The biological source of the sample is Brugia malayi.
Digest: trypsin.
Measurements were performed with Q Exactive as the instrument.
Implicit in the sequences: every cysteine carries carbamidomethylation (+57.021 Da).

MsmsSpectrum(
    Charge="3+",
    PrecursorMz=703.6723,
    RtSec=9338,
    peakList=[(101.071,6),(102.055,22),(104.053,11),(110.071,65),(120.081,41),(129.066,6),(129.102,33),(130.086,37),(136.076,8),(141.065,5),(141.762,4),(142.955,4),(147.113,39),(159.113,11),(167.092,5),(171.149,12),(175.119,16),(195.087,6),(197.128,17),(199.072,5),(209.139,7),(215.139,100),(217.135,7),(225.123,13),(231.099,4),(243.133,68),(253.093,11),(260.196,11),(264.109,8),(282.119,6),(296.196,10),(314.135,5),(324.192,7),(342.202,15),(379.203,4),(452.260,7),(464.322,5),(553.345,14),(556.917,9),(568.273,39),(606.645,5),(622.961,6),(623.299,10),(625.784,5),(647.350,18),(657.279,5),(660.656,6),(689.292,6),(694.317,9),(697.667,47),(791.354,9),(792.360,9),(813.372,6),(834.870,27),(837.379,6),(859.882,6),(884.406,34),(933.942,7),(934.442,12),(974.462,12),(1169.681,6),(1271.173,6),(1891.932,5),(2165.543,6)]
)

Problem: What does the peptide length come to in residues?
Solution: It has 19 residues.

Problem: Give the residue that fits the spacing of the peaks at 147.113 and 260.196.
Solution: That is a gap of 113.083, so it matches leucine or isoleucine (L/I) (residue mass 113.084).

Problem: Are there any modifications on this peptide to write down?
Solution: Negative.

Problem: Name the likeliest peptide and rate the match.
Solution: ELVVSGHHDEREEGGSMIK, 99%

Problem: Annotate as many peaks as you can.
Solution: 102.055 a1 | 104.053 immonium M | 110.071 immonium H | 129.102 y1-H2O | 130.086 y1-NH3 | 147.113 y1 | 167.092 int(GH-CO) | 195.087 int(GH) | 215.139 a2 | 225.123 b2-H2O | 243.133 b2 | 253.093 int(HD) | 260.196 y2 | 264.109 int(SGH-H2O) | 282.119 int(SGH) | 324.192 b3-H2O | 342.202 b3 | 568.273 y10^2 | 622.961 y17^3 | 623.299 y17^3 iso1 | 625.784 y11^2 | 660.656 y18^3 | 694.317 y12^2 | 697.667 precursor-H2O^3 | 791.354 y14^2 | 834.870 y15^2 | 859.882 b16^2 | 884.406 y16^2 | 933.942 y17^2 | 934.442 y17^2 iso1 | 974.462 b9